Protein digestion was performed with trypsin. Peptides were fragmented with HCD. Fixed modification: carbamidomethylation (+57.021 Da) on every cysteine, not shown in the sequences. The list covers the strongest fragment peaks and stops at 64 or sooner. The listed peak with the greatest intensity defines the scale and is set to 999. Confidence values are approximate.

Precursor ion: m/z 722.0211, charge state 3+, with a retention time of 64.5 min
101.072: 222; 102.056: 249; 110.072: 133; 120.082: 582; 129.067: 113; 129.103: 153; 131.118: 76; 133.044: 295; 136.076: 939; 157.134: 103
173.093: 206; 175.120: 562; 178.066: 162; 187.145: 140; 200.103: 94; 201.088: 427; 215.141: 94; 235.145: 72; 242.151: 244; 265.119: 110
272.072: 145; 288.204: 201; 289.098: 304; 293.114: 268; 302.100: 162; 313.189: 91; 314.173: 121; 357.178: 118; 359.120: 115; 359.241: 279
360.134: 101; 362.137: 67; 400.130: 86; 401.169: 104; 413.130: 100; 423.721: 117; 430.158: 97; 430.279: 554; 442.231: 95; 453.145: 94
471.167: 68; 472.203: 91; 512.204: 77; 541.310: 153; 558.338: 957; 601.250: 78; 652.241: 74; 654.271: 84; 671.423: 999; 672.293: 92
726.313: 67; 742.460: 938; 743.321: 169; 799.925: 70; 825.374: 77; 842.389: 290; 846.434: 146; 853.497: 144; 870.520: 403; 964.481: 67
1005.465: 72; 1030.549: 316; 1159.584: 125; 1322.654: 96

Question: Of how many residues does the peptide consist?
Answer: A total of 19 residues.

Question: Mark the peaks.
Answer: 175.120 [y1+ +R], 288.204 [y2+ +I], 359.241 [y3+ +A], 430.279 [y4+ +A], 558.338 [y5+ +Q], 671.423 [y6+ +I], 742.460 [y7+ +A], 870.520 [y8+ +Q], 1030.549 [y9+ +C], 1159.584 [y10+ +E], 1322.654 [y11+ +Y], 201.088 [b2+ +AE], 314.173 [b3+ +L], 442.231 [b4+ +Q], 743.321 [b7+ +DDA], 842.389 [b8+ +V], 1005.465 [b9+ +Y], 541.310 [y5-NH3+], 853.497 [y8-NH3+], 654.271 [b6-H2O+], 173.093 [a2+], 200.103 [int. QA], 242.151 [int. LQ], 265.119 [int. YE-CO], 289.098 [int. CQ], 293.114 [int. YE], 302.100 [int. DDA], 313.189 [int. QAI], 357.178 [int. LQD], 359.120 [int. QDD], 360.134 [int. CQA], 401.169 [int. DDAV], 430.158 [int. QDDA], 453.145 [int. YEC], 472.203 [int. LQDD], 101.072 [imm(Q)], 102.056 [imm(E)], 133.044 [imm(C(cam))], 136.076 [imm(Y)]

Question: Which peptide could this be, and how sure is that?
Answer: AELQDDAVYECQAIQAAIR
Match confidence: high